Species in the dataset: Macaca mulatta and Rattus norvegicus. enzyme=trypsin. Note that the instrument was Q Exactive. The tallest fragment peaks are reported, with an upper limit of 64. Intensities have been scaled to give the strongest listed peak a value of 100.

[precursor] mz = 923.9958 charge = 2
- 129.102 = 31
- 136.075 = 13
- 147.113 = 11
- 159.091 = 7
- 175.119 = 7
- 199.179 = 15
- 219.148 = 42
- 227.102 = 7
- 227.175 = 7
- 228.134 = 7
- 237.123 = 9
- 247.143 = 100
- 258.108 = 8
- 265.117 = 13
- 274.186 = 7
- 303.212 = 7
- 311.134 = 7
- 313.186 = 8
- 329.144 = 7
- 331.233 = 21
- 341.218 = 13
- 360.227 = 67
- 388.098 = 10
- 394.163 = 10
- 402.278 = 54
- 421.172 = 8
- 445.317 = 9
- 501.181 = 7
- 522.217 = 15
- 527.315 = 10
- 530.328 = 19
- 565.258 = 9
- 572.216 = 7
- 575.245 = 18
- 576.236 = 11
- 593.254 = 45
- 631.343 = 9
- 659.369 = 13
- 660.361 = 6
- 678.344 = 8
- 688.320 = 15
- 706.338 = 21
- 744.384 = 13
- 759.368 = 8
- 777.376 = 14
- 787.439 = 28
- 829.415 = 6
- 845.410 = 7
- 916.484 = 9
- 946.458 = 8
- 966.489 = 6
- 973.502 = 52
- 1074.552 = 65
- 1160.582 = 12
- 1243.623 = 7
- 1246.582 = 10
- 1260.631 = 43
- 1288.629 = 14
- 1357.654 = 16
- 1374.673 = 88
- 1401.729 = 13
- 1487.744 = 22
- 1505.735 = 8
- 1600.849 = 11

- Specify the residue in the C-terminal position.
  Lysine (K)

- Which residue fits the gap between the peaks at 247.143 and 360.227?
  Measured gap 113.084 versus residue mass 113.084: a match to leucine or isoleucine (L/I).

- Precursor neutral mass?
  That works out to 1845.977 Da: (m/z − 1.00728) × 2.

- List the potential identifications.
  FVLINWTGEGVNDVRK (prob. 0.99)

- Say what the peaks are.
  247.143 [b2] | 1374.673 [y12] | 360.227 [b3] | 1074.552 [y10] | 402.278 [y3] | 973.502 [y9] | 1260.631 [y11] | 219.148 [a2] | 129.102 [y1-H2O] | 787.439 [y7] | 1487.744 [y13] | 1357.654 [y12-NH3] | 199.179 [int(LI-CO)] | 341.218 [int(LIN)] | 744.384 [y13 2+] | 147.113 [y1] | 1600.849 [y14] | 916.484 [y8] | 329.144 [int(VND)] | 227.175 [int(LI)] | 228.134 [int(IN)] | 159.091 [W immonium] | 303.212 [y2]